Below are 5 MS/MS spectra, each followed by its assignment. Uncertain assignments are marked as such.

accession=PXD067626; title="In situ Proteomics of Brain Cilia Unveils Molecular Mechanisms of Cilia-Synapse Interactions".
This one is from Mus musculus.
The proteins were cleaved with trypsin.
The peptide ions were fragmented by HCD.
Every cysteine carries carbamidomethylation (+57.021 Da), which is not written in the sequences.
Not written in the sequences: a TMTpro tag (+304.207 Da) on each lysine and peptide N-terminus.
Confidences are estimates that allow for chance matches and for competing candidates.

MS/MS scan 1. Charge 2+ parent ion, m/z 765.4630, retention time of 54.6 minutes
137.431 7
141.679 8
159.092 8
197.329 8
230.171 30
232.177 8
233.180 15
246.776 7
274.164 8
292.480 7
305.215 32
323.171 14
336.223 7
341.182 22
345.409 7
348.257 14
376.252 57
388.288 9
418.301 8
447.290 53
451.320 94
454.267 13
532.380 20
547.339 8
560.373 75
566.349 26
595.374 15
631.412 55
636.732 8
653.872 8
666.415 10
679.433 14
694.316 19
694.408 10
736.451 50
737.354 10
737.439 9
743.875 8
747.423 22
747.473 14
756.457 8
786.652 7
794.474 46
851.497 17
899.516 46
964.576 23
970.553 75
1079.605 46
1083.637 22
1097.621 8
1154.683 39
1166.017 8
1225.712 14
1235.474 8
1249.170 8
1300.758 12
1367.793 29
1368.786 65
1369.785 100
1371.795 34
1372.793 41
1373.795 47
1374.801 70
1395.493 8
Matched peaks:
- 451.320: y1 +K
- 566.349: y2 +D
- 679.433: y3 +L
- 736.451: y4 +G
- 899.516: y5 +Y
- 970.553: y6 +A
- 1083.637: y7 +I
- 1154.683: y8 +A
- 376.252: b1 +A
- 447.290: b2 +A
- 560.373: b3 +I
- 631.412: b4 +A
- 794.474: b5 +Y
- 851.497: b6 +G
- 964.576: b7 +L
- 1079.605: b8 +D
- 348.257: a1
- 532.380: a3
- 756.457: precursor-H2O^2
- 305.215: cleaved tag
Match: AAIAYGLDK (low); AALAYGLDK (low)
Leucine and isoleucine cannot be told apart here.
Neutral mass: 1528.911 Da

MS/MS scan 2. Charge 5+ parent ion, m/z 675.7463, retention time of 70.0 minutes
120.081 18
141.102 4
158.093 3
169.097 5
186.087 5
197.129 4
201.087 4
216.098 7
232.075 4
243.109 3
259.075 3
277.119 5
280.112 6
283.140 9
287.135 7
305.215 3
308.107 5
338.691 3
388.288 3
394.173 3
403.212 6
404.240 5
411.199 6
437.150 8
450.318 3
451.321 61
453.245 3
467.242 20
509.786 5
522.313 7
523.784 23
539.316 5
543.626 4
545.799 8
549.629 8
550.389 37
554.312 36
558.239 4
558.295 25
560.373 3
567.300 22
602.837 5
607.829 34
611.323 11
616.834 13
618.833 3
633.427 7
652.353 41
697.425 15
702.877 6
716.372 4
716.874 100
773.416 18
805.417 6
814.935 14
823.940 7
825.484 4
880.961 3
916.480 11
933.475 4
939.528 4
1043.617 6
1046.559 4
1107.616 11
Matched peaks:
- 451.321: y1 +K
- 550.389: y2 +V
- 697.425: y3 +M[+15.9949]
- 825.484: y4 +Q
- 939.528: y5 +N
- 1107.616: y7 +PA
- 554.312: y7^2
- 618.833: y8^2 +E
- 539.316: b2 +AY
- 338.691: b3^2 +H
- 805.417: b4 +E
- 403.212: b4^2
- 933.475: b5 +Q
- 467.242: b5^2
- 1046.559: b6 +L
- 523.784: b6^2
- 567.300: b7^2 +S
- 616.834: b8^2 +V
- 652.353: b9^2 +A
- 716.874: b10^2 +E
- 773.416: b11^2 +I
- 823.940: b12^2 +T
- 880.961: b13^2 +N
- 916.480: b14^2 +A
- 633.427: y3-CH4SO
- 1043.617: y7-CH4SO
- 522.313: y7-CH4SO^2
- 545.799: y7-NH3^2
- 558.295: b7-H2O^2
- 607.829: b8-H2O^2
- 814.935: b12-H2O^2
- 141.102: int. PA-CO
- 158.093: int. NA-CO
- 169.097: int. PA
- 186.087: int. NA
- 201.087: int. AE
- 216.098: int. TN
- 232.075: int. AC
- 243.109: int. NQ
- 277.119: int. FE
- 280.112: int. CF-CO
- 283.140: int. PAN
- 287.135: int. TNA
- 308.107: int. CF
- 411.199: int. PANQ
- 437.150: int. CFE
- 120.081: imm. F
- 305.215: cleaved tag
Match: AYHEQLSVAEITNACFEPANQM[+15.9949]VK (very high)
Calculated monoisotopic mass: 3373.6932 Da | Cleavages seen: 20 of 23 | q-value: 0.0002 | Neutral mass: 3373.695 Da

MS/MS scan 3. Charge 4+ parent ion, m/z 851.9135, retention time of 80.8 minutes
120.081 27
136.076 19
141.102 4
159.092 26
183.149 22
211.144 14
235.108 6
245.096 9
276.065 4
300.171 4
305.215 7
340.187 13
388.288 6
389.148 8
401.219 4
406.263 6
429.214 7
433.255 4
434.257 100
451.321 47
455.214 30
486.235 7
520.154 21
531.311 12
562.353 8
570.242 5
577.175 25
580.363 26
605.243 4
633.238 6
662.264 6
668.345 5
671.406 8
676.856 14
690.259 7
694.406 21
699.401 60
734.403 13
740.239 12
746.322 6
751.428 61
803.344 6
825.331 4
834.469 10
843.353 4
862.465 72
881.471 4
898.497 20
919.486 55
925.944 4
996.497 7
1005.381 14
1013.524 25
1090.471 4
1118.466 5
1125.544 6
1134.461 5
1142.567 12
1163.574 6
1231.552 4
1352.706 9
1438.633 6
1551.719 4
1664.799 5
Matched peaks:
- 451.321: y1 +K
- 580.363: y2 +E
- 694.406: y3 +N
- 751.428: y4 +G
- 898.497: y5 +F
- 1013.524: y6 +D
- 1142.567: y7 +E
- 1352.706: y9 +PL
- 676.856: y9^2
- 434.257: b1 +E
- 531.311: b2 +P
- 699.401: b4 +PA
- 862.465: b5 +Y
- 919.486: b6 +G
- 1163.574: b8 +PM[+15.9949]
- 1438.633: b10 +CD
- 1551.719: b11 +I
- 1664.799: b12 +L
- 562.353: y2-H2O
- 734.403: y4-NH3
- 881.471: y5-NH3
- 996.497: y6-NH3
- 1125.544: y7-NH3
- 668.345: y9-NH3^2
- 406.263: a1
- 671.406: a4
- 834.469: a5
- 183.149: int. PL-CO
- 211.144: int. PL
- 235.108: int. AY
- 245.096: int. PM[+15.9949]
- 276.065: int. CD
- 300.171: int. LW
- 340.187: int. PLE
- 389.148: int. CDI
- 429.214: int. PPAY
- 455.214: int. DPLE
- 486.235: int. PPAYG
- 520.154: int. PM[+15.9949]CD
- 633.238: int. PM[+15.9949]CDI
- 746.322: int. PM[+15.9949]CDIL
- 120.081: imm. F
- 136.076: imm. Y
- 159.092: imm. W
- 305.215: cleaved tag
Match: EPPAYGPM[+15.9949]CDILWSDPLEDFGNEK (very high)
Calculated monoisotopic mass: 3403.6238 Da | Cleavages seen: 17 of 23 | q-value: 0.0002 | Neutral mass: 3403.625 Da

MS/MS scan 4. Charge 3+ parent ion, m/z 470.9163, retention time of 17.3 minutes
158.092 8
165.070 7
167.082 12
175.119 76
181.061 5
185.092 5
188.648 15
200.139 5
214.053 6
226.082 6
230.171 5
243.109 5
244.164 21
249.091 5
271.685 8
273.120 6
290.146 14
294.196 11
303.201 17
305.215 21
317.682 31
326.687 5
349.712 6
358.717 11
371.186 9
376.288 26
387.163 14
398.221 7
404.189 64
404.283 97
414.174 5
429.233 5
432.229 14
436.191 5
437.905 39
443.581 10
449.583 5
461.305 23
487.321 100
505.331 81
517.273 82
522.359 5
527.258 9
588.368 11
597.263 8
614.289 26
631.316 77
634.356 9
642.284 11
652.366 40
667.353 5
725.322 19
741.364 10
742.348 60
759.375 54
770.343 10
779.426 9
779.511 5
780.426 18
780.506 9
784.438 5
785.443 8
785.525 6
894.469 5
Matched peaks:
- 175.119: y1 +R
- 290.146: y2 +D
- 404.189: y3 +N
- 517.273: y4 +L
- 631.316: y5 +N
- 759.375: y6 +Q
- 404.283: b1 +V
- 505.331: b2 +T
- 652.366: b3 +M[+15.9949]
- 780.426: b4 +Q
- 894.469: b5 +N
- 158.092: y1-NH3
- 273.120: y2-NH3
- 387.163: y3-NH3
- 614.289: y5-NH3
- 741.364: y6-H2O
- 742.348: y6-NH3
- 371.186: y6-H2O^2
- 487.321: b2-H2O
- 588.368: b3-CH4SO
- 634.356: b3-H2O
- 376.288: a1
- 449.583: precursor-CH4SO^3
- 243.109: int. QN
- 249.091: int. TM[+15.9949]
- 305.215: cleaved tag
Match: VTM[+15.9949]QNLNDR (very high)
Calculated monoisotopic mass: 1409.7258 Da | Cleavages seen: 8 of 8 | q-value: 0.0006 | Neutral mass: 1409.727 Da

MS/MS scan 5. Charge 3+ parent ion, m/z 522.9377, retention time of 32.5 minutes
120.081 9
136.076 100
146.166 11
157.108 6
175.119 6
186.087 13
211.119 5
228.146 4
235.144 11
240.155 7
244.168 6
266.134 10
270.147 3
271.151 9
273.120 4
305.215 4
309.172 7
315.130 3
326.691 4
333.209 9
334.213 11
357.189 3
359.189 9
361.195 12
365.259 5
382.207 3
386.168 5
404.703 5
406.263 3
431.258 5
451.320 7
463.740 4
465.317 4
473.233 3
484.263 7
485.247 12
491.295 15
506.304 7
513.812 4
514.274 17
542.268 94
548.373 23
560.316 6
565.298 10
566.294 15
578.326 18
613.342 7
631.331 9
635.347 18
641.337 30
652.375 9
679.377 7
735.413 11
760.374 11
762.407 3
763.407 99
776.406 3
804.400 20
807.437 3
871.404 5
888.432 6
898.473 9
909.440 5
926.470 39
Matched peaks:
- 175.119: y1 +R
- 484.263: y4 +TAH
- 631.331: y5 +F
- 760.374: y6 +E
- 888.432: y7 +Q
- 406.263: b1 +T
- 566.294: b2 +C
- 679.377: b3 +I
- 807.437: b4 +Q
- 157.108: y1-H2O
- 871.404: y7-NH3
- 120.081: imm. F
- 305.215: cleaved tag
Match: TCIQEFTAHR (high)
Calculated monoisotopic mass: 1565.7945 Da | Cleavages seen: 7 of 9 | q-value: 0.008 | Neutral mass: 1565.791 Da